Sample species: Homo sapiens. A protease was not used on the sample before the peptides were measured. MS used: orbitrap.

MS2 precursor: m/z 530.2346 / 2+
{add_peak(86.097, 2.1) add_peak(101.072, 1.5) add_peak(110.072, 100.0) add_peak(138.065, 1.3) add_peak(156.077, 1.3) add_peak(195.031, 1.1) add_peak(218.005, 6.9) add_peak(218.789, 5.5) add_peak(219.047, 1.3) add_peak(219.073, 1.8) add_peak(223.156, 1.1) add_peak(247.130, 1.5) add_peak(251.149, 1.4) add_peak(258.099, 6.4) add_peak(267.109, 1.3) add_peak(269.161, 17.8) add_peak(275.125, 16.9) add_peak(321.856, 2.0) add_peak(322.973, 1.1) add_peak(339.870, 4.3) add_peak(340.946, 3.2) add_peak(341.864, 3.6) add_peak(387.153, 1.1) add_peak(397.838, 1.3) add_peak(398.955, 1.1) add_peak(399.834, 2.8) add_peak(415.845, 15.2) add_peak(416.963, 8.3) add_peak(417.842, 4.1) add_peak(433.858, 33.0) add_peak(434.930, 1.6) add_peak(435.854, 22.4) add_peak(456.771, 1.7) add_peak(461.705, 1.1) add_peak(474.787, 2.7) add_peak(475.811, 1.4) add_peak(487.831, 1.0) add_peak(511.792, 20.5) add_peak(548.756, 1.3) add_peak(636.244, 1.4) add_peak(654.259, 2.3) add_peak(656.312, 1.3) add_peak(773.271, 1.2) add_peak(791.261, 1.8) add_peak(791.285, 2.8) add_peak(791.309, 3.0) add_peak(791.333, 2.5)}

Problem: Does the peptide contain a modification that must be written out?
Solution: No modification to report.

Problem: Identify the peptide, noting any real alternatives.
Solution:
1. HHEDGSQHI	98%

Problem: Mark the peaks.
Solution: immonium L/I = 86.097, immonium Q = 101.072, immonium H = 110.072, a2 = 247.130, y2-H2O = 251.149, HE internal = 267.109, y2 = 269.161, b2 = 275.125, b7-H2O++ = 387.153, y8++ = 461.705, b7 = 791.309

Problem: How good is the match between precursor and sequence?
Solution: The theoretical value, m/z 530.2338, yields a relative error of +1.6 ppm.

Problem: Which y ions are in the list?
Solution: y2 and y8.